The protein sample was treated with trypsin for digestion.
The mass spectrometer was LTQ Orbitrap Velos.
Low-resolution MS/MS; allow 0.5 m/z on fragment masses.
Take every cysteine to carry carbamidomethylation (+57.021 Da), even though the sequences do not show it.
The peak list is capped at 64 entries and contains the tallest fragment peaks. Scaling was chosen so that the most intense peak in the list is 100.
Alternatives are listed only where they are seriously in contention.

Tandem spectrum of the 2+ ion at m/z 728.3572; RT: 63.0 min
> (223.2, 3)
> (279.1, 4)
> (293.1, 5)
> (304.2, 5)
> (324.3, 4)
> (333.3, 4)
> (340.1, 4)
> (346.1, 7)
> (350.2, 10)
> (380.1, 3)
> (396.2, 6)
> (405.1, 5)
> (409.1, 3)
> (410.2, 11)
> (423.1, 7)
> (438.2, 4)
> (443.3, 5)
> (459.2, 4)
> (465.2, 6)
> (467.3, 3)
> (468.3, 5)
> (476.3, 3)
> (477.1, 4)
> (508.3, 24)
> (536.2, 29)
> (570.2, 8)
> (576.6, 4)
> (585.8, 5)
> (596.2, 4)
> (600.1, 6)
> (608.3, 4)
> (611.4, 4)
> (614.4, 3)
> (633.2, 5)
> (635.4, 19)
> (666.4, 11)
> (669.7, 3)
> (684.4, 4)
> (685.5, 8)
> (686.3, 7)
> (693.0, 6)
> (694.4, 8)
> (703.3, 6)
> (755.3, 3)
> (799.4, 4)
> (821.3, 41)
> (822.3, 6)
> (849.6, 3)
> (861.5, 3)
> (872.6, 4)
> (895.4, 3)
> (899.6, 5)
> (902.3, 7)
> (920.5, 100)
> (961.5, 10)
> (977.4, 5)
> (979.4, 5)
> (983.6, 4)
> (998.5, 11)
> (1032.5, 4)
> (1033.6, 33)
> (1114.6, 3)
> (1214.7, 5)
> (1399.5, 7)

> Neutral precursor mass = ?
The value is 1454.700 Da, the product of (m/z − 1.00728) and 2.

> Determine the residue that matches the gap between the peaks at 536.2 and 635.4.
For a gap of 99.2, the match is valine (V), with residue mass 99.1.

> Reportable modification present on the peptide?
Negative.

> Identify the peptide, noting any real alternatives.
GEVHIVTNEMGNR
Posterior probability: 99%
Lower-ranked matches: none

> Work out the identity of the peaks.
346.1 y3, 405.1 b4-H2O, 423.1 b4, 459.2 y4-H2O, 477.1 y4, 508.3 a5, 536.2 b5, 585.8 y10 2+, 635.4 b6, 703.3 y6-NH3, 821.3 y7, 822.3 y7 isotope, 902.3 y8-H2O, 920.5 y8, 961.5 b9-H2O, 979.4 b9, 1033.6 y9

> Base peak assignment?
Assignment for m/z 920.5: y8, i.e. the last 8 residues (VTNEMGNR), charge 1+.

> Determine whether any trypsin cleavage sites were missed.
Zero missed sites.

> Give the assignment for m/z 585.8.
The m/z 585.8 peak is y10 2+, meaning the last 10 residues (HIVTNEMGNR), charge 2+.

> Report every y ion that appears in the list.
y3, y4, y7, y8, y9 and y10.